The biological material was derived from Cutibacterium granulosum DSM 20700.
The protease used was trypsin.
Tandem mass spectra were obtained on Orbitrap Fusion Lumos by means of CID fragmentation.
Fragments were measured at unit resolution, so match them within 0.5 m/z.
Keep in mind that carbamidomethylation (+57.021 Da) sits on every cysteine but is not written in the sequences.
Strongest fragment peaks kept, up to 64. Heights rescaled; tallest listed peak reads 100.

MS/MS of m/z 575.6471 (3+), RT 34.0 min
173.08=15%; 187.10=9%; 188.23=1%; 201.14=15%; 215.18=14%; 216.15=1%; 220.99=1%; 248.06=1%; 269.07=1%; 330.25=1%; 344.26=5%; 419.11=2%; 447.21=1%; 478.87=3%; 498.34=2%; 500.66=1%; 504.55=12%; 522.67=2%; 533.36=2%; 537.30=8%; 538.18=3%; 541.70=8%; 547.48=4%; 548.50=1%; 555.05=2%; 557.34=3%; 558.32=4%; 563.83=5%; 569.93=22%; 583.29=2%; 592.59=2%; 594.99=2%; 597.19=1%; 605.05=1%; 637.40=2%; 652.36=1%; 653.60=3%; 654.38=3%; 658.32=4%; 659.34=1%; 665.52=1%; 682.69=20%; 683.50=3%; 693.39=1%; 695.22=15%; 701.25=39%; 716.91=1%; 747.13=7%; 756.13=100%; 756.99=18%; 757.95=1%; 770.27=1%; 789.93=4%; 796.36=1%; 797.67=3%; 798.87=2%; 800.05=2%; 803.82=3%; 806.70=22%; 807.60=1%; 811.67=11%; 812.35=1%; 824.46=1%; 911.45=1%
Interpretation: LTFGNVHGAYKPGHVK, probability 99%
Mods: none | Chemical formula: C80H121N23O20 | Measured neutral mass: 1723.919 Da | Cleavage: one end was not made by the enzyme | Order not fixed by the main ion series: G4-V6, G8-K11, P12-V15
Explained peaks: 187.10 [a2] | 215.18 [b2] | 344.26 [b3-H2O] | 478.87 [y9²⁺] | 504.55 [y14³⁺] | 537.30 [y5] | 538.18 [y5+i] | 547.48 [y10²⁺] | 569.93 [precursor-H2O³⁺] | 682.69 [y13²⁺] | 756.13 [y14²⁺] | 789.93 [b15²⁺] | 806.70 [y15²⁺]